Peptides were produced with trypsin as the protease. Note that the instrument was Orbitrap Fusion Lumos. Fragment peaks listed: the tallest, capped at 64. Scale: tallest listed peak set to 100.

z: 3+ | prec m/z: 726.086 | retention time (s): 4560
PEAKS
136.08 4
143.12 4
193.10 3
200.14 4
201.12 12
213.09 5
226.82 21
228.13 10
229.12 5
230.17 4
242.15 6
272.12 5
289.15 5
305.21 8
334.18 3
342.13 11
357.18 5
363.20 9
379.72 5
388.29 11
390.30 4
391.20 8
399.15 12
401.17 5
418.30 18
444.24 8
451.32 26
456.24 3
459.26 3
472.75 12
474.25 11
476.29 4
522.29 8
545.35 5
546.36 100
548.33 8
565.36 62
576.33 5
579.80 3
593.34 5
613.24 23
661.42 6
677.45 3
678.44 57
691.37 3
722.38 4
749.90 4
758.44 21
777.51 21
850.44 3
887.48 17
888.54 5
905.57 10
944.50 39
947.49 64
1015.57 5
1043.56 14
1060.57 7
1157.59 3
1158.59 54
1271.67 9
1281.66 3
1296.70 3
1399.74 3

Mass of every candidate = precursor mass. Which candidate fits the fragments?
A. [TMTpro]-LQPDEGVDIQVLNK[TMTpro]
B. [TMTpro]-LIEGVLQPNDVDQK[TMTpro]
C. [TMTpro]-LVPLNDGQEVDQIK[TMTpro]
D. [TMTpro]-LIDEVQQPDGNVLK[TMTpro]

A ([TMTpro]-LQPDEGVDIQVLNK[TMTpro]). Matched ions (b and y): 14 for A, 2 for B, 2 for C and 4 for D.

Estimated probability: 99%
Interpreted peaks:
  451.32 y1
  565.36 y2
  678.44 y3
  777.51 y4
  905.57 y5
  418.30 b1
  546.36 b2
  758.44 b4
  887.48 b5
  944.50 b6
  1043.56 b7
  1158.59 b8
  1271.67 b9
  1399.74 b10
  548.33 y2-NH3
  661.42 y3-NH3
  888.54 y5-NH3
  390.30 a1
  1015.57 a7
  200.14 internal QV-CO
  201.12 internal DI-CO
  213.09 internal PD
  228.13 internal QV
  229.12 internal DI
  242.15 internal IQ
  272.12 internal GVD
  342.13 internal PDE
  357.18 internal DIQ
  399.15 internal PDEG
  401.17 internal DEGV
  456.24 internal VDIQ
  613.24 internal PDEGVD
  305.21 whole tag